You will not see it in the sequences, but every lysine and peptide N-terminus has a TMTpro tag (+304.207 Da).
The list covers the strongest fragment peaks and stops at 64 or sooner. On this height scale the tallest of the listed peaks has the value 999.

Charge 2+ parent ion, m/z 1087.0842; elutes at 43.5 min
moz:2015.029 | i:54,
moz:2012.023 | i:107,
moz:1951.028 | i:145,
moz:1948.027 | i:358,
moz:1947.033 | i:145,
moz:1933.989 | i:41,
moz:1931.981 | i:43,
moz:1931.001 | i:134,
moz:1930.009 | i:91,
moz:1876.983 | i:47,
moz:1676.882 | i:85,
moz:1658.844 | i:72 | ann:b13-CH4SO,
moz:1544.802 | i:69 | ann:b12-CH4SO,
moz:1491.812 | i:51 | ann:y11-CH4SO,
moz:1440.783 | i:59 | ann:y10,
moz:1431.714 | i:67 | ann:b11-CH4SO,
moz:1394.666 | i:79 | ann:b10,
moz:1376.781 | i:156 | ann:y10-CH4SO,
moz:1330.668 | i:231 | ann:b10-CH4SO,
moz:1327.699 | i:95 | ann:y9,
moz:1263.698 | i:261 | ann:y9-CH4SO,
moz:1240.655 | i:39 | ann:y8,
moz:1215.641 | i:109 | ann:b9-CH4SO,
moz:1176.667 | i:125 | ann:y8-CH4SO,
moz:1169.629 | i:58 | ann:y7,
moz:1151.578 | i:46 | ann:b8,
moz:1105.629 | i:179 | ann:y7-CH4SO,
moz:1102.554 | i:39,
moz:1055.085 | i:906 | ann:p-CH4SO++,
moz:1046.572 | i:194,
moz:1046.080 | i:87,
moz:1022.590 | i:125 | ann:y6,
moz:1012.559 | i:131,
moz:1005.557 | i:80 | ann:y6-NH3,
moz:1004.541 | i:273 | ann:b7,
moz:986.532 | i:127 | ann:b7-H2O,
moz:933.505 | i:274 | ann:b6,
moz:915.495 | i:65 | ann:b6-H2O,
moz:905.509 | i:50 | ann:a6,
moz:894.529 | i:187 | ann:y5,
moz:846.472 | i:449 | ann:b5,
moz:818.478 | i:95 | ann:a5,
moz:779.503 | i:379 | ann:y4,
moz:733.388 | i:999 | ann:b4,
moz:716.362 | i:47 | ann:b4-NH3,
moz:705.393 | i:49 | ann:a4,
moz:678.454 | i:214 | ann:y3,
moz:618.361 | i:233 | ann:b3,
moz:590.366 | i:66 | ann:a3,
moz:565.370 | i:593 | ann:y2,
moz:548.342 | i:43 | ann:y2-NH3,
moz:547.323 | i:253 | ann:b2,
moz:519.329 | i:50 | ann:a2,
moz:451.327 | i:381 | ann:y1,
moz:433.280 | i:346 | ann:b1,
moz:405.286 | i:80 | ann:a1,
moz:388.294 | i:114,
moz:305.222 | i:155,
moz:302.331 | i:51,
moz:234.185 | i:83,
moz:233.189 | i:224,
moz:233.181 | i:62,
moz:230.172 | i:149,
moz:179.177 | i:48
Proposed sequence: QNADISAM(+15.99)QDTINK
Chance of being right: 99%
PTMs: oxidation on M8; Elemental formula: C78[13C]14H155N21[15N]4O32S; Theoretical neutral mass: 2172.1342 Da; Precursor mass error: +9.0 ppm; Share of listed intensity explained: 76%; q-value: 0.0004; Source protein: Neurofilament light polypeptide (Nefl, P08551); Protein positions: 341-354; Taxon: Mus musculus

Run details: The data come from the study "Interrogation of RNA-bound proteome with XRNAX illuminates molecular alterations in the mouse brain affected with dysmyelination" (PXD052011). The sample was taken from Mus musculus. Sample details: material: whole brain. The proteins had been digested by trypsin. Which instrument and fragmentation? Q Exactive HF-X and HCD.